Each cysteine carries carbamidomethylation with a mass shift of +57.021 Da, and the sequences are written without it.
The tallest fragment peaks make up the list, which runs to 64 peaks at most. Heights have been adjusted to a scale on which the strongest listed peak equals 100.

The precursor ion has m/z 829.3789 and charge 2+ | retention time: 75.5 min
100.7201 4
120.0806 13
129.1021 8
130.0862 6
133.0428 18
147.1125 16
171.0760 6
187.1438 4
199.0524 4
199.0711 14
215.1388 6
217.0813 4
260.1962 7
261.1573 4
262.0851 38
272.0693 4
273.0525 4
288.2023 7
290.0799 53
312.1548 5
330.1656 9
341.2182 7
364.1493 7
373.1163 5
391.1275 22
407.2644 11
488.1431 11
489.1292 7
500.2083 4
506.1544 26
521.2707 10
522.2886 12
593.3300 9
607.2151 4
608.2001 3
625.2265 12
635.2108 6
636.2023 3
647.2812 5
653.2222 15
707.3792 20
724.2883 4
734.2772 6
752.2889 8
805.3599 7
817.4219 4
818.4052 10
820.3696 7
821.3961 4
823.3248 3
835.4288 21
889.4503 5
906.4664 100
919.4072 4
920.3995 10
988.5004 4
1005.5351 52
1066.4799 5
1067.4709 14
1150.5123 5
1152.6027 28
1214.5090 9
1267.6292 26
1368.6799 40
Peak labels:
y1 +K: 147.1125
y2 +I: 260.1962
y3 +F: 407.2644
y4 +D: 522.2886
y5 +A: 593.3300
y7 +QN: 835.4288
y8 +A: 906.4664
y9 +V: 1005.5351
y10 +F: 1152.6027
y11 +D: 1267.6292
y12 +T: 1368.6799
b2 +CE: 290.0799
b3 +T: 391.1275
b4 +D: 506.1544
b5 +F: 653.2222
b6 +V: 752.2889
b7 +A: 823.3248
y1-H2O: 129.1021
y1-NH3: 130.0862
y7-H2O: 817.4219
y7-NH3: 818.4052
y9-NH3: 988.5004
b2-H2O: 272.0693
b3-H2O: 373.1163
b4-H2O: 488.1431
b5-H2O: 635.2108
b6-H2O: 734.2772
a1: 133.0428
a2: 262.0851
a5: 625.2265
parent-H2O(2+): 820.3696
internal TD-H2O: 199.0711
internal TD: 217.0813
internal FI: 261.1573
internal TDF: 364.1493
Imm-F: 120.0806
Top hit: CETDFVAQNADFIK [almost certain, 99%]
Elemental formula: C72H108N18O25S
Calculated monoisotopic mass: 1656.7454 Da
Precursor mass error: -1.3 ppm
Share of listed intensity explained: 78%
Cleavages seen: 11 of 13
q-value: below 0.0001
Protein match: Elongation factor Ts (tsf, A0A412XYZ8)
Location: 77-90
Measured neutral mass: 1656.743 Da
Residues the ladder does not order: C1-E2, Q8-N9

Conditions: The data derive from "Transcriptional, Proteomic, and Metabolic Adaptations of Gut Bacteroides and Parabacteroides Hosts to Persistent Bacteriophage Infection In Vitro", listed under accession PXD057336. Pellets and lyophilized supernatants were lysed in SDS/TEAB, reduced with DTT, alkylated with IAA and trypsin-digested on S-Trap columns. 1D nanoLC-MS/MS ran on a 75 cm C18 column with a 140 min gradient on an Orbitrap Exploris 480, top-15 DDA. Peptides were generated by digestion with trypsin. The spectra come from Orbitrap Exploris 480, and fragmentation was by HCD.